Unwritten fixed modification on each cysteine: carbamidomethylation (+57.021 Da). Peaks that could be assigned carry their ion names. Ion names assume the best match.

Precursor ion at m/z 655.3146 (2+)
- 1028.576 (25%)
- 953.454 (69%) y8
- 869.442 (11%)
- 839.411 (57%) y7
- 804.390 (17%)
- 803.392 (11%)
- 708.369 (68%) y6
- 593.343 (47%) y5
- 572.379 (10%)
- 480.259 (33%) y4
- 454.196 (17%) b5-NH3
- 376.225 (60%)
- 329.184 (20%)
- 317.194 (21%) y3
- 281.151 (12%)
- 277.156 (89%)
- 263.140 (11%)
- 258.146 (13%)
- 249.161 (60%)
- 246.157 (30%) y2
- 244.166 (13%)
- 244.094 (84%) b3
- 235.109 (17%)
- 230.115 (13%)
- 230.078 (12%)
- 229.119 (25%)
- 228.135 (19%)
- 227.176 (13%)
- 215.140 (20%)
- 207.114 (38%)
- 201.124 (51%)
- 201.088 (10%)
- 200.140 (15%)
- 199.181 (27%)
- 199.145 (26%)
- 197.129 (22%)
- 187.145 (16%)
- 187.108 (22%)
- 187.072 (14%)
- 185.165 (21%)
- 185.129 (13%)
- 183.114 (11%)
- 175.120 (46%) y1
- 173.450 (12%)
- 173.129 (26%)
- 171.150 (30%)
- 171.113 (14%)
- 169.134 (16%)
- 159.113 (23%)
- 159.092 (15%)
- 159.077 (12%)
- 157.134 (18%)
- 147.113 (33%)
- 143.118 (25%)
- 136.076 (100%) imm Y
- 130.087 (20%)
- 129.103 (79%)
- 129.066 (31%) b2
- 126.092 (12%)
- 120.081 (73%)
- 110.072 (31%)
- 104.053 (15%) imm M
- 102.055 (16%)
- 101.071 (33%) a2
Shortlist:
1. GADLNMDLYAAR, probability 0.99
Molecular formula: C55H88N16O19S
Explained intensity: 35%
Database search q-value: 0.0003
Measured neutral mass: 1308.615 Da
Order not fixed by the main ion series: G1-A2

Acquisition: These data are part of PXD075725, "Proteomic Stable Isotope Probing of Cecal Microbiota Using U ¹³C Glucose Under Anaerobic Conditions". The sample was digested using trypsin. Spectra from Orbitrap Fusion Lumos, fragmentation method HCD.